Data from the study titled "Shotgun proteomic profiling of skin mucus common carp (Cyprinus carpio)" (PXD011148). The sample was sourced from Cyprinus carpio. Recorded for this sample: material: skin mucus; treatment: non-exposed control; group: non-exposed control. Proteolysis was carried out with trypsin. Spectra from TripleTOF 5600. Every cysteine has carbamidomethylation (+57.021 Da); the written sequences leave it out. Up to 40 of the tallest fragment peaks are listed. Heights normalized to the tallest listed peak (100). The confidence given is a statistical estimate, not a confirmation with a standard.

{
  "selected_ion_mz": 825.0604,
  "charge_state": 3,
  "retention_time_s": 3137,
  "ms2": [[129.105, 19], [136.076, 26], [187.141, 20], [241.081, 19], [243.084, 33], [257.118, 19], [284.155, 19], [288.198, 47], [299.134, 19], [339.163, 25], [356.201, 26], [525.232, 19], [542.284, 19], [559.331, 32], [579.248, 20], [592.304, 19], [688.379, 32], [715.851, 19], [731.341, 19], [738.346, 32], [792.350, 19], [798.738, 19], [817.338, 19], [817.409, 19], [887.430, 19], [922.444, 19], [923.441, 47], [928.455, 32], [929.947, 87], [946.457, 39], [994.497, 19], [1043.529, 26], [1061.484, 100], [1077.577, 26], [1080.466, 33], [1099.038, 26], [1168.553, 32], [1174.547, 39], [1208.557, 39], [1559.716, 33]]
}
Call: MQQNIADLEQQLDEEEGARQK
ID confidence: 90%
Formula: C100H165N31O40S; Calculated monoisotopic mass: 2472.1551 Da; Share of listed intensity explained: 44%; Bonds covered: 9 of 20; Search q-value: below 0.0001
Fragment ions: 559.331 -> y(5) | 688.379 -> y(6) +E | 817.409 -> y(7) +E | 946.457 -> y(8) +E | 1061.484 -> y(9) +D | 1174.547 -> y(10) +L | 715.851 -> y(12) 2+ +QQ | 1559.716 -> y(13) +E | 929.947 -> y(16) 2+ +ADL | 928.455 -> y(8)-H2O | 1099.038 -> y(19)-NH3 2+ | 243.084 -> b(2)-NH3 | 356.201 -> internal ARQ